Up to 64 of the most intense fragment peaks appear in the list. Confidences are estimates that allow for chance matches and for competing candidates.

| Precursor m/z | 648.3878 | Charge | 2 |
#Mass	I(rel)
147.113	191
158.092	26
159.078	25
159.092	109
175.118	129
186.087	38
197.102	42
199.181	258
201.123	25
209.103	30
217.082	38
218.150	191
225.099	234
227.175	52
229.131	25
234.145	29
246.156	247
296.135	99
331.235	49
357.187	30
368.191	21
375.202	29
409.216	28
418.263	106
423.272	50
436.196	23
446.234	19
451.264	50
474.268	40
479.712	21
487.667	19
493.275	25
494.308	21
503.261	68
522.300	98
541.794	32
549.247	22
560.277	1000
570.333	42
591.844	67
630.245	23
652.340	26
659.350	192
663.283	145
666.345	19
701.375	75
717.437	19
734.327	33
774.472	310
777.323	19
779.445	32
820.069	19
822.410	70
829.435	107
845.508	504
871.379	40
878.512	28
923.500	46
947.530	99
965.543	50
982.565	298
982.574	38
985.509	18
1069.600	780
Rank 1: LISHAGSLVSLAK (very high)
Theoretical neutral mass: 1294.7609 Da | Explained intensity: 57% | Protein match: Nop domain-containing protein (nol-58, O45012) | Taxon: Caenorhabditis elegans | Observed mass: 1294.761 Da
Identified fragments: 147.113 (y1 +K) | 218.150 (y2 +A) | 331.235 (y3 +L) | 418.263 (y4 +S) | 717.437 (y7 +SLV) | 774.472 (y8 +G) | 845.508 (y9 +A) | 982.565 (y10 +H) | 1069.600 (y11 +S) | 591.844 (y12(2+) +I) | 227.175 (b2 +LI) | 451.264 (b4 +SH) | 522.300 (b5 +A) | 666.345 (b7 +GS) | 779.445 (b8 +L) | 878.512 (b9 +V) | 965.543 (b10 +S) | 201.123 (y2-17) | 947.530 (b10-18) | 474.268 (b10-18(2+)) | 199.181 (a2) | 423.272 (a4) | 494.308 (a5) | 197.102 (internal-SH-28) | 209.103 (internal-HA) | 225.099 (internal-SH) | 296.135 (internal-SHA) | 409.216 (internal-ISHA)

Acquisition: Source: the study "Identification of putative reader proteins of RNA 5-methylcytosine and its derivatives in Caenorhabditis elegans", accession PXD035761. The material is from Caenorhabditis elegans. Experimental condition: material: whole worm lysate, RNA bait pulldown; time: gravid adult; medium: NGM plates with E. coli HB101. The proteins had been digested by trypsin. The instrument in this experiment was Q Exactive. Fragment m/z values are singly charged equivalents where a charge could be assigned, and as recorded otherwise.